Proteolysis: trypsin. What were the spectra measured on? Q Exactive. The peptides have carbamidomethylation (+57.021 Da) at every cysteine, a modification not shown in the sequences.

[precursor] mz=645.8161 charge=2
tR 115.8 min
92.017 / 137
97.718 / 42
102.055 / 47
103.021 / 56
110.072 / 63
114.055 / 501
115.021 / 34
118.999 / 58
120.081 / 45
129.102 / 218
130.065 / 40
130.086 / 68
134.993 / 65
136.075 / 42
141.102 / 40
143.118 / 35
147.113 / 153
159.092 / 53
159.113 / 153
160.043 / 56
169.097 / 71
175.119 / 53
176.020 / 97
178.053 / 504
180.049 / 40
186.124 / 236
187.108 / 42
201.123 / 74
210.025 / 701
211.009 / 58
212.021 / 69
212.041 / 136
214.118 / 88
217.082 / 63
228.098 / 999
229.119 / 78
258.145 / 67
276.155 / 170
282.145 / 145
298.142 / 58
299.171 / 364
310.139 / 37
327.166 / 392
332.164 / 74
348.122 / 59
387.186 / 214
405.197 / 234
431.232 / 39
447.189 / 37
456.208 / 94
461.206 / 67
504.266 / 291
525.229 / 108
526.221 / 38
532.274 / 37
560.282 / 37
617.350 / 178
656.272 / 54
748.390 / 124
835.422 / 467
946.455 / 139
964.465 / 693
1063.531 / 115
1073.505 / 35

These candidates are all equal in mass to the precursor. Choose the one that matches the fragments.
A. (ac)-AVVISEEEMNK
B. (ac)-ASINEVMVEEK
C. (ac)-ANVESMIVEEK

C, peptide (ac)-ANVESMIVEEK.

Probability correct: 0.99
Fragment annotation: 147.113 y1; 276.155 y2; 405.197 y3; 504.266 y4; 617.350 y5; 748.390 y6; 835.422 y7; 964.465 y8; 1063.531 y9; 532.274 y9++; 114.055 b1; 228.098 b2; 327.166 b3; 456.208 b4; 129.102 y1-H2O; 130.086 y1-NH3; 258.145 y2-H2O; 387.186 y3-H2O; 946.455 y8-H2O; 310.139 b3-NH3; 525.229 b5-H2O; 656.272 b6-H2O; 299.171 a3; 186.124 internal NV-CO; 201.123 internal VE-CO; 214.118 internal NV; 217.082 internal ES; 229.119 internal VE; 332.164 internal SMI; 348.122 internal ESM; 431.232 internal SMIV; 447.189 internal VESM; 461.206 internal ESMI; 102.055 immonium E